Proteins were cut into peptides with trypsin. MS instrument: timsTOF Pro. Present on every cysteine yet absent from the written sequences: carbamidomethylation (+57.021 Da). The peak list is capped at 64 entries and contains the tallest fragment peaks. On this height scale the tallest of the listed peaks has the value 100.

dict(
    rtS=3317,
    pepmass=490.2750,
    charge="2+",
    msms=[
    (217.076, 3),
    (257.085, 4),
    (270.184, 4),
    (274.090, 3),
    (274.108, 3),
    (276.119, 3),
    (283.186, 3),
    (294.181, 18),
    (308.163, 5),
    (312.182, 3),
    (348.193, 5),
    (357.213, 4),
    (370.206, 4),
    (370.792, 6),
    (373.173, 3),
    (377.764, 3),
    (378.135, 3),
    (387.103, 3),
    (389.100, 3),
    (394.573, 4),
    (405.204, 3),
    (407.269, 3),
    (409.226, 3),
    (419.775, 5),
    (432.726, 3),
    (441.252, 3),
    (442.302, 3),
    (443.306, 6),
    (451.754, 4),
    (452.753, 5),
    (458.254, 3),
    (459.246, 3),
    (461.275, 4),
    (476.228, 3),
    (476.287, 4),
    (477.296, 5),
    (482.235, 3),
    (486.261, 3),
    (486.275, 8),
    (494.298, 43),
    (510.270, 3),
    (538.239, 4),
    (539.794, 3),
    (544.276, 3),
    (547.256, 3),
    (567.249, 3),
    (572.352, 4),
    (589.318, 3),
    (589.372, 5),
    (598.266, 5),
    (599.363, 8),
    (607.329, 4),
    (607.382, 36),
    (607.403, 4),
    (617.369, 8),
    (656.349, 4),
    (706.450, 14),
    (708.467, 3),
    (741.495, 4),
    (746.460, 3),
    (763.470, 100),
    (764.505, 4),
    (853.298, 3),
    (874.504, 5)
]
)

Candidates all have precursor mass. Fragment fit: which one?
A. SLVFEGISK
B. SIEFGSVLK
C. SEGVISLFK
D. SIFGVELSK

C, that is, SEGVISLFK. Number of matched b and y ions: 0 for A, 0 for B, 9 for C and 1 for D.

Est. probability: 99%
Matched peaks: 294.18: y2+, 407.27: y3+, 494.30: y4+, 607.38: y5+, 706.45: y6+, 763.47: y7+, 274.11: b3+, 373.17: b4+, 486.26: b5+, 476.29: y4-H2O+, 589.37: y5-H2O+, 874.50: y8-H2O+, 270.18: internal GVI, 348.19: internal SLF, 357.21: internal GVIS, 461.28: internal ISLF